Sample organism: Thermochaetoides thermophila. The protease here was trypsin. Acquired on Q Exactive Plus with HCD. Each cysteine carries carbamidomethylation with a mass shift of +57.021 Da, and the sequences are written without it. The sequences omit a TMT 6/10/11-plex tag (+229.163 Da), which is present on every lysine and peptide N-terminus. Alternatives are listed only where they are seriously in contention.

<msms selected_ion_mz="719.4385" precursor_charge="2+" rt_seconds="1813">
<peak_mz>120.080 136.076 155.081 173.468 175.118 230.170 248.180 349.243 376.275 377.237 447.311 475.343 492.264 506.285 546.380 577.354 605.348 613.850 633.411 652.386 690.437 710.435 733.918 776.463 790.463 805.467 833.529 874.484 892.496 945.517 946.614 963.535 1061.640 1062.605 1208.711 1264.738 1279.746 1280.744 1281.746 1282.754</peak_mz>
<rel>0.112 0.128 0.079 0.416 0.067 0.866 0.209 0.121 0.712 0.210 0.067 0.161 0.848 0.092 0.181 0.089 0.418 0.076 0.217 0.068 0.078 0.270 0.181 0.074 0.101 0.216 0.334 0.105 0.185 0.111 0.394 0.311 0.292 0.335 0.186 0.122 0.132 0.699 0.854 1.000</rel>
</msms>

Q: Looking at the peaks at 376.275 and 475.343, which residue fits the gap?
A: Delta = 99.068; match: valine (V) (residue mass 99.068).

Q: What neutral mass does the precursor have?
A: Mass (neutral) 1436.862 Da, computed as (m/z − 1.00728) × 2.

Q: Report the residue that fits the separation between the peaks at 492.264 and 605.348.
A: Here the gap is 113.084, a match for leucine or isoleucine (L/I) with its residue mass of 113.084.

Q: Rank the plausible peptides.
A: {"FDLLSSAVK": "very strong"}

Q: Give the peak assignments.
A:
imm(F)	120.080
cleaved tag	230.170
a(1)	349.243
y(1)	376.275
b(1)	377.237
y(2)	475.343
b(2)	492.264
y(3)	546.380
a(3)	577.354
b(3)	605.348
y(4)	633.411
parent-H2O(2+)	710.435
b(5)	805.467
y(6)	833.529
b(6)-H2O	874.484
b(6)	892.496
b(7)-H2O	945.517
y(7)	946.614
b(7)	963.535
y(8)	1061.640
b(8)	1062.605

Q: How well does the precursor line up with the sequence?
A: Referenced to the computed m/z of 719.4395, the error is -1.4 ppm.

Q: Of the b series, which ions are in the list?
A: b1, b2, b3, b5, b6, b7 and b8.

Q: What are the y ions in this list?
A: y1, y2, y3, y4, y6, y7 and y8.